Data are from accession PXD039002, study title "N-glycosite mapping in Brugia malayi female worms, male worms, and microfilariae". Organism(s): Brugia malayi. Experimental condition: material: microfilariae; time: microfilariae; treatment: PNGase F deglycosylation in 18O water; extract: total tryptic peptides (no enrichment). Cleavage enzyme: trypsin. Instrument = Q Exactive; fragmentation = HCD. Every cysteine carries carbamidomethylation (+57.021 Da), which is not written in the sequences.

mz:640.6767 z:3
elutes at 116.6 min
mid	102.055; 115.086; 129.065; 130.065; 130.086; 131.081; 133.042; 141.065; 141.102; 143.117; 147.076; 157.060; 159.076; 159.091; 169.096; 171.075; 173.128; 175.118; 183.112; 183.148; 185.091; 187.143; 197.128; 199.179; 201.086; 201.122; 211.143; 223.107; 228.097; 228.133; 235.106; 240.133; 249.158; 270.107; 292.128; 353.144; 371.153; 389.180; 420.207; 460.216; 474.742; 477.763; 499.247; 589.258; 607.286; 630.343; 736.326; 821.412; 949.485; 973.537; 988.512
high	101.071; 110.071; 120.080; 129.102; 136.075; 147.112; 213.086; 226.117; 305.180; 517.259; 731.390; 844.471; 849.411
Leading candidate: FPQYAEIVQLTLPDGTK
Estimated confidence: 99%
Modified residues: none
Explained intensity: 53%
Bond coverage: 10 of 16
From protein: Vacuolar proton pump subunit B (Bma-vha-12, A0A0K0IZ72)
Position in protein: 48-64
Organism: Brugia malayi
Residues the ladder does not order: F1-A5, V8-Q9, G15-T16
Explained peaks:
101.071 imm Q
102.055 imm E
120.080 imm F
129.102 y1-H2O
130.086 y1-NH3
136.075 imm Y
147.112 y1
270.107 internal PDG
305.180 y3
371.153 internal PDGT
389.180 internal PQY
420.207 y4
460.216 internal PQYA
477.763 y9-H2O^2+
499.247 y5-H2O
517.259 y5
589.258 internal PQYAE
607.286 b5
630.343 y6
731.390 y7
736.326 b6
821.412 a7
844.471 y8
849.411 b7